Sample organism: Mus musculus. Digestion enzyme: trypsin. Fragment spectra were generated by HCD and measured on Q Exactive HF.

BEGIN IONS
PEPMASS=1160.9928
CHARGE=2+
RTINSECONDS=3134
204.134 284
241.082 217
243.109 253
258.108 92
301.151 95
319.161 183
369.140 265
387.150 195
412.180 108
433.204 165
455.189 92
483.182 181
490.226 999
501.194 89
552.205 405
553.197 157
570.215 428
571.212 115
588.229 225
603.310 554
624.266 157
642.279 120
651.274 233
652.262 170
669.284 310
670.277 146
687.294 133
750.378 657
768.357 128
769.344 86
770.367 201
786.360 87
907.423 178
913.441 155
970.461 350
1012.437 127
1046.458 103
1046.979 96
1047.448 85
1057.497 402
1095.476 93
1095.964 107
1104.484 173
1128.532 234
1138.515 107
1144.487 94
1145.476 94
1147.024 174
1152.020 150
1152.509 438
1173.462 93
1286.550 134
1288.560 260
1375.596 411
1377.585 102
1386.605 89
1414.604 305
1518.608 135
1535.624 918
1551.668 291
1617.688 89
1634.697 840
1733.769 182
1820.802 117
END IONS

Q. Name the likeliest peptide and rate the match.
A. EEQNSVVC[+57.0215]SC[+57.0215]ASGYFLGNDGK, very high

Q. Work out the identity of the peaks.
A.
| m/z | ion |
|---|---|
| 204.13 | y2 |
| 241.08 | b2-H2O |
| 243.11 | internal QN |
| 258.11 | internal EQ |
| 301.15 | y3-H2O |
| 319.16 | y3 |
| 369.14 | b3-H2O |
| 387.15 | b3 |
| 433.20 | y4 |
| 455.19 | internal SGYF |
| 483.18 | b4-H2O |
| 490.23 | y5 |
| 501.19 | b4 |
| 570.22 | b5-H2O |
| 588.23 | b5 |
| 603.31 | y6 |
| 669.28 | b6-H2O |
| 687.29 | b6 |
| 750.38 | y7 |
| 768.36 | b7-H2O |
| 769.34 | b7-NH3 |
| 786.36 | b7 |
| 913.44 | y8 |
| 970.46 | y9 |
| 1057.50 | y10 |
| 1128.53 | y11 |
| 1288.56 | y12 |
| 1375.60 | y13 |
| 1518.61 | y14-NH3 |
| 1535.62 | y14 |
| 1634.70 | y15 |
| 1733.77 | y16 |
| 1820.80 | y17 |

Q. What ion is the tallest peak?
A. The peak at m/z 490.226 belongs to y5, i.e. the last 5 residues (GNDGK), charge 1+.